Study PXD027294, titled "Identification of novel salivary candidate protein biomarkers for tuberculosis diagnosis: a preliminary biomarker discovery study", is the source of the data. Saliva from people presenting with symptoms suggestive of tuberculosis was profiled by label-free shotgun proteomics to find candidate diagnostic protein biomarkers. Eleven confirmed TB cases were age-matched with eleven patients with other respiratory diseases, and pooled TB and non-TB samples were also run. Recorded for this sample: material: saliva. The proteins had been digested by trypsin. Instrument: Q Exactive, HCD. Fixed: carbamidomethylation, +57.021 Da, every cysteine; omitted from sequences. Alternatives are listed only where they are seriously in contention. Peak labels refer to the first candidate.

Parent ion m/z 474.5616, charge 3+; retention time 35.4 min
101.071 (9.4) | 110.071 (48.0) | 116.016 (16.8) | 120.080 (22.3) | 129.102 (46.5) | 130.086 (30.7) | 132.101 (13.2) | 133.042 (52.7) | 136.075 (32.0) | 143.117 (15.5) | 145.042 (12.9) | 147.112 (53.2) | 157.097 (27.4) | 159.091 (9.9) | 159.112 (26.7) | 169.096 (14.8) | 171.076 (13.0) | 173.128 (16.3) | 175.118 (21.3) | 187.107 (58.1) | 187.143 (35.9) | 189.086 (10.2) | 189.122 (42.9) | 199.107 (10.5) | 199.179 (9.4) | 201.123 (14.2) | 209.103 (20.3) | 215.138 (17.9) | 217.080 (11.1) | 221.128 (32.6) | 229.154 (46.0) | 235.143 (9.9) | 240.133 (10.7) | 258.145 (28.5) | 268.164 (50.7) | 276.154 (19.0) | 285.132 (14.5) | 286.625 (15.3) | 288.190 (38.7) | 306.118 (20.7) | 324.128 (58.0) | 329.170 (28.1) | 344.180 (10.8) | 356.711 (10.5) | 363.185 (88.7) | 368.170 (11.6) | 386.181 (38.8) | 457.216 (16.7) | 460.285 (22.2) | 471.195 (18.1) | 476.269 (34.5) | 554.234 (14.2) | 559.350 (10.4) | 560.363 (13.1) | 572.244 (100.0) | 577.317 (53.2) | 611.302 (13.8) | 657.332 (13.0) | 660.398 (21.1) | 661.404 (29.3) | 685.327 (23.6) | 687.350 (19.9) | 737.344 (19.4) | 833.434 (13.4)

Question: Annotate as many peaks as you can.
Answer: 147.112 [y1] | 276.154 [y2] | 363.185 [y3] | 476.269 [y4] | 577.317 [y5] | 737.344 [y6] | 386.181 [b3] | 457.216 [b4] | 572.244 [b5] | 286.625 [b5 2+] | 685.327 [b6] | 129.102 [y1-H2O] | 130.086 [y1-NH3] | 258.145 [y2-H2O] | 368.170 [b3-H2O] | 554.234 [b5-H2O] | 221.128 [a2] | 657.332 [a6] | 324.128 [int(HAD)] | 471.195 [int(FHAD)] | 110.071 [immonium H] | 120.080 [immonium F] | 133.042 [immonium C(cam)]

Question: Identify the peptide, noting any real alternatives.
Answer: TFHADICTLSEK
Probability correct: 99%
Other candidates: none in contention

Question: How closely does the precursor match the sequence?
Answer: The deviation from the calculated m/z of 474.5625 is -1.9 ppm.

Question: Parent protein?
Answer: Albumin (ALB, P02768), residues 532 to 543.